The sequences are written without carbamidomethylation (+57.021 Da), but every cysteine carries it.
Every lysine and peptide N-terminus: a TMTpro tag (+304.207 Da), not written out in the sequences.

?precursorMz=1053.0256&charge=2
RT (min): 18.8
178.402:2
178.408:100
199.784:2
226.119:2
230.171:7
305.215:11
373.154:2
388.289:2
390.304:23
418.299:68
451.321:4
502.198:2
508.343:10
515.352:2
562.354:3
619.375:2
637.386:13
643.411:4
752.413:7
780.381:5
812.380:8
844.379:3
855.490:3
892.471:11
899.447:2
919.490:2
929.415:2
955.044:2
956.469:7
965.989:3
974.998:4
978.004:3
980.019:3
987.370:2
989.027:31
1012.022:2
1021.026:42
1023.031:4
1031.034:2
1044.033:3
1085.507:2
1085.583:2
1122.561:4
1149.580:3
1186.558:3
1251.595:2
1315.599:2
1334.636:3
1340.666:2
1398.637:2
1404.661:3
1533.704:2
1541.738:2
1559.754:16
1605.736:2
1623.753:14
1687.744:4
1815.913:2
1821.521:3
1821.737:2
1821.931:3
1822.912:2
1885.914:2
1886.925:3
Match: LPQM(ox)ETEGM(ox)DEGK
Estimated confidence: 99%
Modifications: oxidation on M4 and oxidation on M9
Formula: C75[13C]14H147N17[15N]4O32S2
Calculated mass: 2104.0314 Da
Error: +2.5 ppm
Share of listed intensity explained: 54%
Cleavages seen: 12 of 12
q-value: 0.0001
Protein's organism: Homo sapiens
Matched peaks:
- 305.215: intact tag
- 373.154: int PQM(ox)
- 390.304: a1
- 418.299: b1
- 451.321: y1
- 502.198: int PQM(ox)E
- 508.343: y2
- 515.352: b2
- 619.375: y3-H2O
- 637.386: y3
- 643.411: b3
- 752.413: y4
- 812.380: y12-CH4SO^2+
- 844.379: y12^2+
- 855.490: b5-CH4SO
- 892.471: y6-CH4SO
- 899.447: y5
- 919.490: b5
- 956.469: y6
- 1021.026: prec-CH4SO^2+
- 1085.507: y7
- 1085.583: b7-CH4SO
- 1122.561: y8-CH4SO
- 1149.580: b7
- 1186.558: y8
- 1315.599: y9
- 1398.637: y10-CH4SO
- 1404.661: b10-CH4SO
- 1533.704: b11-CH4SO
- 1623.753: y12-CH4SO
- 1687.744: y12

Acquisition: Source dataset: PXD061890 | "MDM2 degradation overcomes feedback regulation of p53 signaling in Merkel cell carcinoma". The sample originates from Homo sapiens. The proteins had been digested by trypsin. Peptides were fragmented with HCD and the spectra were recorded on Orbitrap Fusion Lumos.